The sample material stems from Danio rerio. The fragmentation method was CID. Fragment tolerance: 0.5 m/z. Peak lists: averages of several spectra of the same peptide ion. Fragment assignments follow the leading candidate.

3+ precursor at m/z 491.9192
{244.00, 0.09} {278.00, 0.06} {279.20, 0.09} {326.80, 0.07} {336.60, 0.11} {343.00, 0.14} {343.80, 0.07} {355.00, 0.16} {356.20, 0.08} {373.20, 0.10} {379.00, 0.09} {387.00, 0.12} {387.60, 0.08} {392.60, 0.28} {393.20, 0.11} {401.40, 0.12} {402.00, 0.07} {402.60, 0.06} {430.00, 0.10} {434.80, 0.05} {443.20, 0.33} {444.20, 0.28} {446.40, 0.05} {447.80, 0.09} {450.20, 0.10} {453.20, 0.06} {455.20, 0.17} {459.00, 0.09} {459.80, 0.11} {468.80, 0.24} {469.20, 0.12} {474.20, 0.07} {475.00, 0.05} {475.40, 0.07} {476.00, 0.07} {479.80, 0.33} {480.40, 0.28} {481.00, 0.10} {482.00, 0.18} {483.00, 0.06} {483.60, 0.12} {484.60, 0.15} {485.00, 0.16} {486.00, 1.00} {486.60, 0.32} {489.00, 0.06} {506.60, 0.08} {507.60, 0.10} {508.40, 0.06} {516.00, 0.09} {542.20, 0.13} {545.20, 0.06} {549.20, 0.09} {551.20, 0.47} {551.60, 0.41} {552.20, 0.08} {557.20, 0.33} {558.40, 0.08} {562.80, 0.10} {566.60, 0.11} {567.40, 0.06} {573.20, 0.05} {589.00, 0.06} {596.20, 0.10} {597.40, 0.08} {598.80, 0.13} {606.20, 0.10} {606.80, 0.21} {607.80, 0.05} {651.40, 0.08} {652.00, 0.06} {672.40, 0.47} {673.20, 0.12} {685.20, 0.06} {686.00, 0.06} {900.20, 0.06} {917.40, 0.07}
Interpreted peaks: 244.00 (y2), 557.20 (y5), 279.20 (y5++), 672.40 (y6), 443.20 (y8++), 507.60 (y9++), 551.20 (y10++), 651.40 (y12++), 373.20 (b4), 589.00 (b6), 917.40 (b9), 459.00 (b9++), 355.00 (b4-H2O), 685.20 (b7-H2O), 343.00 (y3 or b7-H2O++), 486.00 (precursor-H2O+++)
Best hit: GDSLSENVDLTVPK (99%)
Modified residues: none
Bond coverage: 7 of 13